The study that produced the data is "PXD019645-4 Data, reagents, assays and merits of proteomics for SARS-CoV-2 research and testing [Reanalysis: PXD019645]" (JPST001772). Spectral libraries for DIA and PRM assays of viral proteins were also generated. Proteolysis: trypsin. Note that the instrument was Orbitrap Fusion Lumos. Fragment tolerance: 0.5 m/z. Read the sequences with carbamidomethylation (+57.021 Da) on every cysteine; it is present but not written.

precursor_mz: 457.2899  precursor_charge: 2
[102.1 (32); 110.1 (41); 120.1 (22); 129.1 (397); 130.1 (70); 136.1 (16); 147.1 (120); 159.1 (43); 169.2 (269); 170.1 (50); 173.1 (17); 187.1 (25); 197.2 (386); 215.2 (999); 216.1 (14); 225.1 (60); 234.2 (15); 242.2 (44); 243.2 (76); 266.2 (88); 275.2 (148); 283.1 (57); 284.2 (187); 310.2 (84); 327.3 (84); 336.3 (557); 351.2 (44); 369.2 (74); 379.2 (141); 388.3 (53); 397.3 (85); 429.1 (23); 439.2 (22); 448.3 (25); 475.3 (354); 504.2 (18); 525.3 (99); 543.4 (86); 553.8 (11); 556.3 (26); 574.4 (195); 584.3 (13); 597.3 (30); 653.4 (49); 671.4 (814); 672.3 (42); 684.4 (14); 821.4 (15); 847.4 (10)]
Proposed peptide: EIPVSIKK (prob. 0.99)
Modifications: none; Molecular formula: C42H76N10O12; Calculated monoisotopic mass: 912.5644 Da; Backbone bonds with an ion: 6 of 7; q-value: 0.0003; Neutral mass: 912.565 Da; Residues the ladder does not order: E1-I2
Peaks accounted for:
y1 147.1
y2 275.2
y3 388.3
y4 475.3
y5 574.4
y6 671.4
y6(2+) 336.3
b2 243.2
b4 439.2
y1-H2O 129.1
y5-H2O 556.3
y6-H2O 653.4
y6-H2O(2+) 327.3
b2-H2O 225.1
a1 102.1
a2 215.2
p-H2O(2+) 448.3
y6 isotope 672.3